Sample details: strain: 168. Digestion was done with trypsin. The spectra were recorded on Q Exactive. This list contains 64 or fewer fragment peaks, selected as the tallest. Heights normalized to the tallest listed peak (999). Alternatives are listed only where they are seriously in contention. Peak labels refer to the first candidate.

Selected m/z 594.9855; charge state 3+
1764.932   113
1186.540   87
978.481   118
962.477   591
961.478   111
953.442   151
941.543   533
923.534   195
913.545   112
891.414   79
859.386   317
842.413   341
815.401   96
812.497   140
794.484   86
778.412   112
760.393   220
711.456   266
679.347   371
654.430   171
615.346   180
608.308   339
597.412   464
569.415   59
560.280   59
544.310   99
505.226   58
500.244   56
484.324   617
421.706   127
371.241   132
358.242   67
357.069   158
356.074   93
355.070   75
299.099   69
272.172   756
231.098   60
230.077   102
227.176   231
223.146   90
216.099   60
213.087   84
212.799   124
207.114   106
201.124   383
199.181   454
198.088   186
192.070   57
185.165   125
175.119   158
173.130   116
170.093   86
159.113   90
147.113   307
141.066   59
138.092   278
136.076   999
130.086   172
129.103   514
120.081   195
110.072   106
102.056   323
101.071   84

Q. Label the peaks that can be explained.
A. 147.113 is y1, 608.308 is y5, 679.347 is y6, 842.413 is y7, 421.706 is y7++, 1186.540 is y11, 371.241 is b3, 484.324 is b4, 597.412 is b5, 654.430 is b6, 711.456 is b7, 812.497 is b8, 941.543 is b9, 129.103 is y1-H2O, 130.086 is y1-NH3, 358.242 is y3-CH4SO, 544.310 is y5-CH4SO, 615.346 is y6-CH4SO, 778.412 is y7-CH4SO, 953.442 is y8-H2O, 794.484 is b8-H2O, 923.534 is b9-H2O, 569.415 is a5, 913.545 is a9, 198.088 is internal GGT-H2O, 199.181 is internal IL-CO, 213.087 is internal TE-H2O, 216.099 is internal GGT, 227.176 is internal IL, 231.098 is internal TE, 102.056 is imm E, 136.076 is imm Y

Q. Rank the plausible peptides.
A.
1) RTILIGGTEYAGEM(+15.99)KK | 99%

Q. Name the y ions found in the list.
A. y1, y5, y6, y7 and y11.

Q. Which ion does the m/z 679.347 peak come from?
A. The ion y6 accounts for m/z 679.347: the last 6 residues (AGEMKK), charge 1+.

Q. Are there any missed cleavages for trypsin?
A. 2, C-terminal to R1 and K15.

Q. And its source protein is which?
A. Phosphoenolpyruvate carboxykinase (ATP) (pckA, P54418), residues 183 to 198.